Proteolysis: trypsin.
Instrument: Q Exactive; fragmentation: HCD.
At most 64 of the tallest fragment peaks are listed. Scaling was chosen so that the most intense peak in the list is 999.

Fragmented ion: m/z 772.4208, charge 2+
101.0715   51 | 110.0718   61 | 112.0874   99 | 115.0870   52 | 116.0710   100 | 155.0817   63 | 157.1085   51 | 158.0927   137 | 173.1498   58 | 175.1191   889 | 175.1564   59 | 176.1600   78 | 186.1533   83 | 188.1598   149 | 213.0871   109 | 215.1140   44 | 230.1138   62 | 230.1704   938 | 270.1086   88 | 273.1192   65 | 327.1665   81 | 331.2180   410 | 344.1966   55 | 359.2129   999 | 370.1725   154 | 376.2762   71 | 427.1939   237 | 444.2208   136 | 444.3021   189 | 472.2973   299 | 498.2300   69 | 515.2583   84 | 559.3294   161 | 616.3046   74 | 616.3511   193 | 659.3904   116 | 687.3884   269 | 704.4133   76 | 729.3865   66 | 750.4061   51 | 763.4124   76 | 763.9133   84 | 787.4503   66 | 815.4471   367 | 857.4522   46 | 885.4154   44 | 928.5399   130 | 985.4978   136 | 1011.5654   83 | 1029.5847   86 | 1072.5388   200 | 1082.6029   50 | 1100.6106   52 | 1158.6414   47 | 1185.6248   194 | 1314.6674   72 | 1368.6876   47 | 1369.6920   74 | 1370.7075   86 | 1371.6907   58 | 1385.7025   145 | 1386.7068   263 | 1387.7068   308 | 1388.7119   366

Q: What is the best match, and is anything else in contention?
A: [TMT6plex]-EISGAQLTAGPDR, probability 99%

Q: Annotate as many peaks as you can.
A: 359.21 -> b1, 230.17 -> cleaved tag, 175.12 -> y1, 331.22 -> a1, 815.45 -> b6, 472.30 -> b2, 687.39 -> b5, 427.19 -> y4-NH3, 1072.54 -> y11, 1185.62 -> y12, 616.35 -> b4, 444.30 -> a2, 559.33 -> b3, 370.17 -> y3-NH3, 158.09 -> y1-NH3, 444.22 -> y4, 985.50 -> y10, 928.54 -> b7, 659.39 -> a5, 213.09 -> int. PD, 112.09 -> imm. R-NH3, 270.11 -> int. GPD, 1029.58 -> b8, 763.91 -> precursor-H2O^2+i, 515.26 -> y5, 1011.57 -> b8-H2O, 327.17 -> int. TAGP, 763.41 -> precursor-H2O^2, 616.30 -> y6, 498.23 -> y5-NH3, 787.45 -> a6, 729.39 -> y7, 273.12 -> y2-NH3, 155.08 -> int. GP, 230.11 -> int. TAG, 1100.61 -> b9, 157.11 -> y1-H2O, 101.07 -> imm. Q, 1082.60 -> b9-H2O, 857.45 -> y8

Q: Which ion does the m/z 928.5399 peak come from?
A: The ion observed at m/z 928.5399 is b7. It represents the first 7 residues (EISGAQL), charge 1+.

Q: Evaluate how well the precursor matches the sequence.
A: m/z calculated: 772.4175. Resulting error: +4.3 ppm.